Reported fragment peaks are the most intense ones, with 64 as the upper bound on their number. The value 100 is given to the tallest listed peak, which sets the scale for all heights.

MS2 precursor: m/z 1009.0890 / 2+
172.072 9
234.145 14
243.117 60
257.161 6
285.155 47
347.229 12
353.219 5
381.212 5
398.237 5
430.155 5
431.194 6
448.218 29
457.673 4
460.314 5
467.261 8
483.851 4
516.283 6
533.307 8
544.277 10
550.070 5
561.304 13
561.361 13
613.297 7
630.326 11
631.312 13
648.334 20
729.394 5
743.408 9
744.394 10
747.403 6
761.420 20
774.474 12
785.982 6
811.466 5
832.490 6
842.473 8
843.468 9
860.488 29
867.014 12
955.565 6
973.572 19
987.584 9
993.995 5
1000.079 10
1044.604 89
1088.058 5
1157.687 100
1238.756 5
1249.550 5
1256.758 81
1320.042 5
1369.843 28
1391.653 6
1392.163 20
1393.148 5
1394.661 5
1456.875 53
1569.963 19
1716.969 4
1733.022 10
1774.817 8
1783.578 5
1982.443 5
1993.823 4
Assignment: NGLYLSLVLGNVNVTLLSK, high, 99%
PTMs: none
Theoretical neutral mass: 2016.1619 Da
Precursor mass error: +0.8 ppm
Bond coverage: 14 of 18
Measured neutral mass: 2016.163 Da
Order not fixed by the main ion series: N1-G2, N11-V12, N13-V14, S18-K19
Assignments:
172.07  b2
234.15  y2
257.16  a3
285.16  b3
347.23  y3
431.19  b4-NH3
448.22  b4
460.31  y4
533.31  a5
544.28  b5-NH3
561.30  b5
561.36  y5
630.33  b6-H2O
631.31  b6-NH3
648.33  b6
743.41  b7-H2O
744.39  b7-NH3
761.42  b7
774.47  y7
832.49  a8
842.47  b8-H2O
843.47  b8-NH3
860.49  b8
867.01  y16^2
955.57  b9-H2O
973.57  b9
987.58  y9
1000.08  parent-H2O^2
1044.60  y10
1157.69  y11
1238.76  y12-H2O
1256.76  y12
1369.84  y13
1456.88  y14
1569.96  y15
1733.02  y16

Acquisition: The sample: run type: standard. Note that fragmentation was by HCD. Origin: chemical peptide synthesis.